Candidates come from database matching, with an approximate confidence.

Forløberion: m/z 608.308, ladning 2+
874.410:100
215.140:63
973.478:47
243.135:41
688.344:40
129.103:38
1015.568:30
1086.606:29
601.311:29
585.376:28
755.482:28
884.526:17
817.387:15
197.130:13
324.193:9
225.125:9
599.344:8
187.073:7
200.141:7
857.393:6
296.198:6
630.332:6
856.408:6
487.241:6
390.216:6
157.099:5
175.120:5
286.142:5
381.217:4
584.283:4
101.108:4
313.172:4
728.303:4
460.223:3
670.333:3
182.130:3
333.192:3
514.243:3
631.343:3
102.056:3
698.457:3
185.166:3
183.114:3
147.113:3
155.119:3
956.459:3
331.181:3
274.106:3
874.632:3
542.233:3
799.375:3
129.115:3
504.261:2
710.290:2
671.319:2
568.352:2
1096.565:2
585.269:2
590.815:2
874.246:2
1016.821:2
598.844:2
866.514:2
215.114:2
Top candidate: ELVGESPNGWK
Estimated confidence: very high
Elemental formula: C54H82N14O18 | From protein: Dodecin domain-containing protein (SAMN02745219_01979, A0A1M6HDV8) | Position in protein: 7-17 | Neutral mass: 1214.601 Da
Fragment annotation:
- y8, 874.410
- a2, 215.140
- y9, 973.478
- b2, 243.135
- y6, 688.344
- y1-H2O, 129.103
- y5, 601.311
- y7, 817.387
- b3-H2O, 324.193
- b2-H2O, 225.125
- int. GE, 187.073
- y9²⁺, 487.241
- y3, 390.216
- int. VG, 157.099
- int. VGE, 286.142
- b4-H2O, 381.217
- y5-NH3, 584.283
- imm. K, 101.108
- y6-H2O, 670.333
- y2, 333.192
- a1, 102.056
- y1, 147.113
- y9-NH3, 956.459
- int. GES, 274.106
- y7-H2O, 799.375
- y4, 504.261
- y6-NH3, 671.319

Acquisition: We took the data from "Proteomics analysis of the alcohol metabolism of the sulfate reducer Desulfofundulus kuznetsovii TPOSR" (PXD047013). This one is from Desulfofundulus sp. TPOSR. Conditions of this sample: strain: TPOSR (DSM 110707); genome: GCF_011393055.1; material: cells; treatment: methanol (20 mM) as electron donor; time: mid-exponential phase. Proteolytic enzyme: trypsin. Spectra were acquired by HCD fragmentation; the instrument was Orbitrap Exploris 480.